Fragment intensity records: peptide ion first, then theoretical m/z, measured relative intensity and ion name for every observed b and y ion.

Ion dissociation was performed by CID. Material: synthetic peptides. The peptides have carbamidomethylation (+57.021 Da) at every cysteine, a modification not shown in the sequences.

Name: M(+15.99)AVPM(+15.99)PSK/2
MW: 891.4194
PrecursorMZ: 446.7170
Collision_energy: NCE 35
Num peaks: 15
147.1128 1 y1
219.0798 21 b2
234.1448 1 y2
288.1465 4 y5++
318.1482 53 b3
331.1976 9 y3
337.6807 1 y6++
415.2010 59 b4
478.2330 1 y4
562.2364 6 b5
575.2858 100 y5
659.2891 1 b6
674.3542 18 y6
745.3913 3 y7
746.3212 3 b7

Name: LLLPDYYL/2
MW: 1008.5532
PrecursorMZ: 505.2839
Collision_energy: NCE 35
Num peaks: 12
227.1754 30 b2
295.1652 41 y2
340.2595 48 b3
437.3122 10 b4
458.2286 9 y3
552.3392 2 b5
573.2555 7 y4
670.3083 70 y5
715.4025 47 b6
783.3923 12 y6
878.4658 100 b7
896.4764 2 y7

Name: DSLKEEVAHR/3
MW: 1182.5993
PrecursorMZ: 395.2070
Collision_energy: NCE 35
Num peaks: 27
156.5926 8 y2++
175.1190 17 y1
192.1111 11 y3++
203.0663 7 b2
241.6453 15 y4++
287.1476 1 b5++
306.1666 2 y5++
312.1779 30 y2
316.1503 1 b3
351.6689 4 b6++
370.6879 4 y6++
383.2150 100 y3
401.2031 1 b7++
434.7354 25 y7++
436.7216 1 b8++
444.2453 1 b4
482.2834 14 y4
491.2774 40 y8++
505.2511 3 b9++
534.7935 11 y9++
573.2878 4 b5
611.3260 2 y5
702.3304 26 b6
740.3686 5 y6
801.3989 7 b7
868.4636 1 y7
872.4360 1 b8

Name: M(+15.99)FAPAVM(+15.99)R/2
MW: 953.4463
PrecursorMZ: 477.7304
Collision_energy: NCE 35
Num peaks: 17
175.1190 1 y1
246.6336 1 y4++
295.1111 36 b2
295.1600 36 y5++
322.1544 2 y2
330.6785 1 y6++
366.1482 55 b3
404.2127 1 y7++
421.2228 2 y3
463.2010 1 b4
492.2599 1 y4
534.2381 1 b5
589.3126 100 y5
633.3065 2 b6
660.3497 30 y6
780.3419 1 b7
807.4182 2 y7

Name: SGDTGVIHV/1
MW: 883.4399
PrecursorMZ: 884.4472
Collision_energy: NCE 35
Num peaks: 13
255.1452 12 y2
260.0877 1 b3
361.1354 1 b4
368.2292 21 y3
418.1569 1 b5
467.2976 2 y4
517.2253 15 b6
524.3191 5 y5
625.3668 56 y6
630.3093 25 b7
740.3937 7 y7
767.3682 100 b8
797.4152 1 y8

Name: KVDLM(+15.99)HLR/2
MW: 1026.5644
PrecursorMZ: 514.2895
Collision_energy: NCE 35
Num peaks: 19
175.1190 23 y1
228.1707 11 b2
288.2030 16 y2
302.1622 1 b5++
343.1943 29 y5++
343.1976 29 b3
370.6916 10 b6++
400.7078 25 y6++
425.2619 24 y3
427.2336 4 b7++
450.2420 75 y7++
456.2816 14 b4
572.2973 18 y4
603.3171 5 b5
685.3814 50 y5
740.3760 15 b6
800.4083 100 y6
853.4600 19 b7
899.4767 58 y7

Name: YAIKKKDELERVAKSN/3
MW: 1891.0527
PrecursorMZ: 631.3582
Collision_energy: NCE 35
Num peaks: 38
210.1161 1 y4++
220.0928 6 y2
235.1077 12 b2
337.7008 3 y6++
348.1878 9 y3
348.1918 9 b3
366.7420 1 b6++
402.2221 6 y7++
419.2249 3 y4
424.2554 6 b7++
458.7642 22 y8++
476.2867 17 b4
488.7767 9 b8++
518.2933 8 y5
523.2855 70 y9++
545.3188 12 b9++
580.7990 33 y10++
604.3817 31 b5
609.8401 38 b10++
644.8464 33 y11++
674.3944 4 y6
687.8906 9 b11++
708.8939 80 y12++
732.4767 4 b6
737.4248 11 b12++
772.9414 83 y13++
772.9434 83 b13++
803.4370 12 y7
829.4834 43 y14++
836.9908 100 b14++
847.5036 32 b7
880.5069 40 b15++
916.5211 4 y8
976.5462 8 b8
1045.5636 3 y9
1089.6302 1 b9
1160.5906 2 y10
1218.6729 2 b10

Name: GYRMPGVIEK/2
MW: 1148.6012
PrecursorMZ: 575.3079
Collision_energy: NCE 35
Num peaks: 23
221.0921 2 b2
276.1554 22 y2
303.1469 1 b5++
321.6947 1 y6++
377.1932 13 b3
381.1918 5 b7++
387.2149 1 y7++
389.2395 22 y3
437.7338 8 b8++
465.2655 5 y8++
488.3079 8 y4
502.2551 7 b9++
508.2337 14 b4
545.3293 7 y5
546.7972 5 y9++
605.2864 2 b5
642.3821 20 y6
662.3079 5 b6
761.3763 64 b7
773.4226 13 y7
874.4604 100 b8
929.5237 2 y8
1003.5030 76 b9

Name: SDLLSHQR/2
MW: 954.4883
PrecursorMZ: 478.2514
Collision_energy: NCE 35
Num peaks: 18
175.1190 5 y1
203.0663 4 b2
264.1379 5 y4++
303.1775 18 y2
316.1503 38 b3
320.6799 10 y5++
377.2219 76 y6++
391.1956 1 b7++
429.2344 9 b4
434.7354 9 y7++
440.2365 28 y3
516.2664 3 b5
527.2685 100 y4
640.3525 46 y5
653.3253 6 b6
753.4366 9 y6
781.3839 5 b7
868.4636 1 y7

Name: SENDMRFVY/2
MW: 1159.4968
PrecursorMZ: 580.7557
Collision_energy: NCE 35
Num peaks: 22
182.0812 28 y1
217.0819 12 b2
281.1496 7 y2
292.6632 1 y4++
331.1248 2 b3
358.1834 1 y5++
367.1503 1 b6++
415.6969 1 y6++
428.2180 6 y3
440.6845 7 b7++
446.1518 8 b4
472.7184 17 y7++
490.2187 79 b8++
537.2397 1 y8++
584.3191 1 y4
715.3596 11 y5
733.2933 19 b6
830.3865 7 y6
880.3618 20 b7
944.4294 25 y7
979.4302 100 b8
1073.4720 1 y8

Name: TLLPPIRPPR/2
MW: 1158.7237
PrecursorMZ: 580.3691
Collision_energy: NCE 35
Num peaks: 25
175.1190 3 y1
215.1390 12 b2
272.1717 3 y2
319.7085 1 y5++
328.2231 3 b3
368.2348 6 y6++
369.2245 12 y3
396.2605 4 b7++
416.7612 100 y7++
425.2758 2 b4
444.7869 3 b8++
473.3033 20 y8++
493.3133 5 b9++
522.3286 14 b5
525.3256 7 y4
529.8453 7 y9++
635.4127 2 b6
638.4097 3 y5
735.4624 12 y6
791.5138 13 b7
832.5152 32 y7
888.5665 1 b8
945.5992 3 y8
985.6193 3 b9
1058.6833 1 y9

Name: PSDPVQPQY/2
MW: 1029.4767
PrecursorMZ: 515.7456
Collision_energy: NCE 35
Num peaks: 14
182.0812 11 y1
185.0921 1 b2
300.1190 3 b3
310.1397 2 y2
397.1718 1 b4
407.1925 84 y3
496.2402 15 b5
535.2511 11 y4
624.2988 100 b6
634.3195 1 y5
721.3515 1 b7
731.3723 4 y6
846.3992 1 y7
849.4101 20 b8

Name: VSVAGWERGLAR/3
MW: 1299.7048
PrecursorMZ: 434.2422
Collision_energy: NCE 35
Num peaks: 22
175.1190 1 y1
187.1077 8 b2
246.1561 1 y2
286.1761 2 b3
351.2063 1 y6++
357.2133 3 b4
359.2401 1 y3
414.2347 1 b5
416.2616 1 y4
443.2325 1 b8++
444.2459 2 y7++
471.7432 1 b9++
472.7567 20 y8++
508.2752 48 y9++
528.2853 1 b10++
557.8094 100 y10++
563.8038 1 b11++
572.3627 1 y5
600.3140 1 b6
601.3254 44 y11++
701.4053 1 y6
729.3566 1 b7

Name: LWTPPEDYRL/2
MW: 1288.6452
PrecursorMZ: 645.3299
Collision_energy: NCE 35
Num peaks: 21
288.2030 3 y2
300.1707 31 b2
348.1716 1 y5++
396.6980 4 y6++
401.2183 39 b3
445.2243 64 y7++
451.2664 18 y3
495.7482 39 y8++
498.2711 2 b4
566.2933 2 y4
588.7878 2 y9++
595.3239 1 b5
695.3359 2 y5
724.3665 1 b6
792.3887 15 y6
839.3934 5 b7
889.4414 100 y7
990.4891 62 y8
1002.4567 1 b8
1158.5579 1 b9
1176.5684 1 y9